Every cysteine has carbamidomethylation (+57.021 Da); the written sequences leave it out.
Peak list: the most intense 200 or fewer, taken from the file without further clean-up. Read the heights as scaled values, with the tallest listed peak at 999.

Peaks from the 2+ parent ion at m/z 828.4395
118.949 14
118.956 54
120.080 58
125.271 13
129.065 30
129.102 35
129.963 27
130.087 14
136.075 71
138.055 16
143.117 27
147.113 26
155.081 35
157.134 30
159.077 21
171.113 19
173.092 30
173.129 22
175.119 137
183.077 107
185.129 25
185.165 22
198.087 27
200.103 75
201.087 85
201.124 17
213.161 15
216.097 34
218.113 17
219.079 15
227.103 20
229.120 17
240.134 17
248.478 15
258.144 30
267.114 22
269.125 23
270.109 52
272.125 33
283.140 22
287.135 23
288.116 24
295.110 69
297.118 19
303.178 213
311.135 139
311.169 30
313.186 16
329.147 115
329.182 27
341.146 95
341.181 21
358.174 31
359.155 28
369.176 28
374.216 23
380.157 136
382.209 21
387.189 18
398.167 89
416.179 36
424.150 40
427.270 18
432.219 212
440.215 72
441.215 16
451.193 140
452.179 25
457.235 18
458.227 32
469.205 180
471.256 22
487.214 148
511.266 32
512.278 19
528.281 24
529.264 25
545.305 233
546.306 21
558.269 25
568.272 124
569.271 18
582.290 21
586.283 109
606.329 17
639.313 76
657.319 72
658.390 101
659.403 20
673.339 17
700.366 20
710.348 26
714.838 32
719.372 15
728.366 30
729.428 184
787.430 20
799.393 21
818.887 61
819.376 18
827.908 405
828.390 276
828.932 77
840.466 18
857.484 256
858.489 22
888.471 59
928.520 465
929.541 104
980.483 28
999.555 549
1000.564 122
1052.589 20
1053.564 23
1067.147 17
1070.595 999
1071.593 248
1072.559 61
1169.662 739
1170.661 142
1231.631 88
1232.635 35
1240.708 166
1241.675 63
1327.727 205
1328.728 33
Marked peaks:
| m/z | ion |
|---|---|
| 175.119 | y1 |
| 303.178 | y2 |
| 432.219 | y3 |
| 545.305 | y4 |
| 658.390 | y5 |
| 729.428 | y6 |
| 857.484 | y7 |
| 928.520 | y8 |
| 999.555 | y9 |
| 1070.595 | y10 |
| 1169.662 | y11 |
| 1240.708 | y12 |
| 1327.727 | y13 |
| 201.087 | b2 |
| 329.147 | b3 |
| 416.179 | b4 |
| 487.214 | b5 |
| 586.283 | b6 |
| 657.319 | b7 |
| 799.393 | b9 |
| 528.281 | y4-NH3 |
| 840.466 | y7-NH3 |
| 1052.589 | y10-H2O |
| 1053.564 | y10-NH3 |
| 183.077 | b2-H2O |
| 311.135 | b3-H2O |
| 398.167 | b4-H2O |
| 469.205 | b5-H2O |
| 568.272 | b6-H2O |
| 639.313 | b7-H2O |
| 710.348 | b8-H2O |
| 980.483 | b11-H2O |
| 173.092 | a2 |
| 143.117 | int(AV-CO) |
| 157.134 | int(AL-CO) |
| 159.077 | int(SA) |
| 171.113 | int(AV) |
| 185.129 | int(AL) |
| 198.087 | int(QS-H2O) |
| 200.103 | int(AQ) |
| 216.097 | int(QS) |
| 240.134 | int(SAV-H2O) |
| 258.144 | int(SAV) |
| 269.125 | int(AQS-H2O) |
| 287.135 | int(AQS) |
| 313.186 | int(QAL) |
| 329.182 | int(SAVA) |
| 358.174 | int(AQSA) |
| 546.306 | y4+i |
| 569.271 | b6-H2O+i |
| 858.489 | y7+i |
| 1000.564 | y9+i |
| 1071.593 | y10+i |
| 1170.661 | y11+i |
| 1328.728 | y13+i |
Peptide call: EAQSAVAAAQALLEQR
Estimated confidence: 99%
Not ruled out: n/a
PTMs: none
Calculated mass: 1654.8638 Da
Intensity explained: 69%
Backbone bonds with an ion: 14 of 15
Protein match: Uncharacterized protein YhiI (yhiI, P37626)
Organism: Escherichia coli
Measured neutral mass: 1654.864 Da
Residues the ladder does not order: E1-A2

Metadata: The sample was prepared from Escherichia coli. Recorded for this sample: strain: K-12; material: cell pellet; medium: M9 minimal medium with glucose. The proteins were cleaved with trypsin. The spectra come from Q Exactive Plus, and fragmentation was by HCD.